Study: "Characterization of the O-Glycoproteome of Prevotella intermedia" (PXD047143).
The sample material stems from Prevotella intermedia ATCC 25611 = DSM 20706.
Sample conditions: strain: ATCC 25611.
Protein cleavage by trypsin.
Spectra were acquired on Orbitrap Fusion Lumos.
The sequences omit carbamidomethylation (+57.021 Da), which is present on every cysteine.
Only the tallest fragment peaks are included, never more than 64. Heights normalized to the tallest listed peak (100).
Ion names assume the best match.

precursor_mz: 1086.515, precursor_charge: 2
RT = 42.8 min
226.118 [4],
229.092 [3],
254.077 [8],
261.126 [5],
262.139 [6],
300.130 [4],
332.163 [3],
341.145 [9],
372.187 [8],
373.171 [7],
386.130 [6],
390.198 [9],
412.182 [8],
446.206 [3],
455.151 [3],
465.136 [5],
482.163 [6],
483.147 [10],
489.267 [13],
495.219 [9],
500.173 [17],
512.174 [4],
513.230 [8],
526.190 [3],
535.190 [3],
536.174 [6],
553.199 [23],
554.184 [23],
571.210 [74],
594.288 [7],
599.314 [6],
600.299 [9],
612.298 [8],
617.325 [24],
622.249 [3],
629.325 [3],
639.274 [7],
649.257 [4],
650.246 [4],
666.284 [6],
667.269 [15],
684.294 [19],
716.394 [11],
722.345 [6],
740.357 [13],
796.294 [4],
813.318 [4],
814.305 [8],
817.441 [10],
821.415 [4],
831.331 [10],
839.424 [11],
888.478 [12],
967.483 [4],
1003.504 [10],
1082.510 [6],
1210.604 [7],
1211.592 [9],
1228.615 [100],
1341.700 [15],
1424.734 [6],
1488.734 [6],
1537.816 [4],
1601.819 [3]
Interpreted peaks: 262.139 y2 +DK, 390.198 y3 +Q, 489.267 y4 +V, 617.325 y5 +Q, 716.394 y6 +V, 817.441 y7 +T, 888.478 y8 +A, 1003.504 y9 +D, 1228.615 y11 +PQ, 1341.700 y12 +I, 1488.734 y13 +M(ox), 1601.819 y14 +L, 386.130 b3 +(ac)-NDN, 500.173 b4 +N, 571.210 b5 +A, 684.294 b6 +L, 831.331 b7 +M(ox), 372.187 y3-H2O, 373.171 y3-NH3, 599.314 y5-H2O, 600.299 y5-NH3, 1210.604 y11-H2O, 1211.592 y11-NH3, 1424.734 y13-CH4SO, 1537.816 y14-CH4SO, 254.077 b2-H2O, 482.163 b4-H2O, 483.147 b4-NH3, 553.199 b5-H2O, 554.184 b5-NH3, 666.284 b6-H2O, 667.269 b6-NH3, 813.318 b7-H2O, 814.305 b7-NH3, 226.118 int PQ, 229.092 int NN, 261.126 int LM(ox), 300.130 int NNA, 332.163 int ALM(ox), 341.145 int PQD, 412.182 int PQDA, 446.206 int NALM(ox), 513.230 int PQDAT, 612.298 int PQDATV
Assignment: (ac)-NDNNALM(ox)IPQDATVQVQDK
Posterior probability: 0.40
Precursor neutral mass: 2171.015 Da